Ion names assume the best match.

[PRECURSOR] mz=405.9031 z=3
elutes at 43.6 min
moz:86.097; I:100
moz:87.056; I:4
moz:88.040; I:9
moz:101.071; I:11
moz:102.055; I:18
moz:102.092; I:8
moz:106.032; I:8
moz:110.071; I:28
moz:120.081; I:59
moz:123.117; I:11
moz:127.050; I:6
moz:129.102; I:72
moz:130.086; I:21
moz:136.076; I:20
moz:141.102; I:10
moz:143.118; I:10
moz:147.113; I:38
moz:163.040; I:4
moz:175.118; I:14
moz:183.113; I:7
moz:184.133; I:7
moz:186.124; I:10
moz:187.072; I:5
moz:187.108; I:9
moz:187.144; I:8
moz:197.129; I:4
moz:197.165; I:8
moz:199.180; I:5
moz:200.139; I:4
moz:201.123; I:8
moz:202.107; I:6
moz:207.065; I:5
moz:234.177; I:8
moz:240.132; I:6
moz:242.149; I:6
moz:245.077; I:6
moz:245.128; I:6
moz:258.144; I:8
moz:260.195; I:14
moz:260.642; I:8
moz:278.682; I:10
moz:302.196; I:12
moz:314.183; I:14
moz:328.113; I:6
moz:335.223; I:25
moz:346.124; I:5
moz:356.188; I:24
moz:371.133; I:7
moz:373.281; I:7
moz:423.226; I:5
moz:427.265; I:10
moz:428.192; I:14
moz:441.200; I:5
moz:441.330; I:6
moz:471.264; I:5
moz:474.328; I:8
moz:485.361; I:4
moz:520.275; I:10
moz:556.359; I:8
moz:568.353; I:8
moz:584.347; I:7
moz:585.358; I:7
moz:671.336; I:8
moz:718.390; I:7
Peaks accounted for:
- 147.113: y1
- 260.195: y2
- 373.281: y3
- 187.144: y3++
- 474.328: y4
- 718.390: y6
- 186.124: b1
- 314.183: b2
- 427.265: b3
- 129.102: y1-H2O
- 130.086: y1-NH3
- 585.358: y5-H2O
- 328.113: int DET-H2O
- 346.124: int DET
- 86.097: Imm-L/I
- 88.040: Imm-D
- 101.071: Imm-Q
- 102.055: Imm-E
Sequence: (+57.02)-KQLADETLLK
Match probability: 75%
Close rivals: K(+57.02)QLADETLLK, probability 10%
Protein's organism: Mus musculus
Observed mass: 1214.687 Da

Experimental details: The sample was taken from Mus musculus. Experimental condition: strain: C57BL/6; material: forebrain; time: postnatal day 0; genotype: Mettl14 conditional knockout (Nestin-Cre); treatment: Ythdf2 antibody pull-down; extract: co-immunoprecipitation, in-gel digest. Digestion protease: trypsin. Instrument: Q Exactive Plus (fragmentation by HCD).